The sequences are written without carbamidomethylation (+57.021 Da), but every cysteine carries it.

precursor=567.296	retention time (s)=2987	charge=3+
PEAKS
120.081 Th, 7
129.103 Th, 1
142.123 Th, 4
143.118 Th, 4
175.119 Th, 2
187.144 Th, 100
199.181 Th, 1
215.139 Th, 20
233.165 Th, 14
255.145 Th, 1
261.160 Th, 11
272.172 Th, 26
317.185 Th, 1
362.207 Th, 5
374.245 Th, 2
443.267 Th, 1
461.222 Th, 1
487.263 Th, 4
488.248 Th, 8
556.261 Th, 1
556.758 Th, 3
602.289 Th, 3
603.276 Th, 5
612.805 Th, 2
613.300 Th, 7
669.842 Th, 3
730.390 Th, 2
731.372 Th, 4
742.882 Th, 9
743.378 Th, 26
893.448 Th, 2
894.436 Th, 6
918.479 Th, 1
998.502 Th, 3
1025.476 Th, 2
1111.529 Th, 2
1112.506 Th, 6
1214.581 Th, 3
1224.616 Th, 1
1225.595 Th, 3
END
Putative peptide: TIFIISMYKDSQ(deam)PR
Probability correct: 0.99
Mods: deamidation on Q12
Formula: C77H122N18O23S
Explained intensity: 84%
Cleavages seen: 11 of 13
Precursor neutral mass: 1698.866 Da
Residues whose order the peaks leave open: T1-I2, S11-Q12
Matched peaks: 175.119 y(1); 272.172 y(2); 488.248 y(4); 603.276 y(5); 731.372 y(6); 894.436 y(7); 1025.476 y(8); 1112.506 y(9); 556.758 y(9)++; 1225.595 y(10); 613.300 y(10)++; 669.842 y(11)++; 743.378 y(12)++; 215.139 b(2); 362.207 b(3); 255.145 y(2)-NH3; 187.144 a(2); 233.165 int(IF-CO); 261.160 int(IF); 374.245 int(IFI); 120.081 imm F

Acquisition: organism=Homo sapiens. Protein cleavage by trypsin. Acquired with HCD fragmentation.